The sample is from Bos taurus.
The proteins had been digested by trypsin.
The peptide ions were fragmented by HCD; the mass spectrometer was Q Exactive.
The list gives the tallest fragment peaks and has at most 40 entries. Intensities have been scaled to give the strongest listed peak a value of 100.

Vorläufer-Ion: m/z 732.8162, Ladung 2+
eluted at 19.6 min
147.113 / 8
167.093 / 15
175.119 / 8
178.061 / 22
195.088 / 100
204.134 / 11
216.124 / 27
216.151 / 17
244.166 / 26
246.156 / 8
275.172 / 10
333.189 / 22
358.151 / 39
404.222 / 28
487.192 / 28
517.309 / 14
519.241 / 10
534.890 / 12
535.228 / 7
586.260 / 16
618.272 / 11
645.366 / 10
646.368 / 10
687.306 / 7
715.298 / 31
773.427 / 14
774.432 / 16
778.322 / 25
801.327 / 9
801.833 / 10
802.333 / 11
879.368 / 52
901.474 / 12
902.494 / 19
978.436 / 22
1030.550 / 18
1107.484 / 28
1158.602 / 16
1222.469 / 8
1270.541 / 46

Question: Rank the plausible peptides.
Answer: {"GHYEVTGSDDEAGK": "99%"}

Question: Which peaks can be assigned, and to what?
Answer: y1 (147.113) | a2 (167.093) | b2 (195.088) | y2 (204.134) | y3 (275.172) | b3 (358.151) | b4 (487.192) | y5 (519.241) | b5 (586.260) | b6 (687.306) | y8 (778.322) | y9 (879.368) | y10 (978.436) | y11 (1107.484) | y12 (1270.541)
Likely co-fragmented peptide: ASM[Oxidation]QQQQQLASAR, charge 2, m/z 731.86; its peaks: y1 (175.119) | y2 (246.156) | y3 (333.189) | y4 (404.222) | y5 (517.309) | y6 (645.366) | y7 (773.427)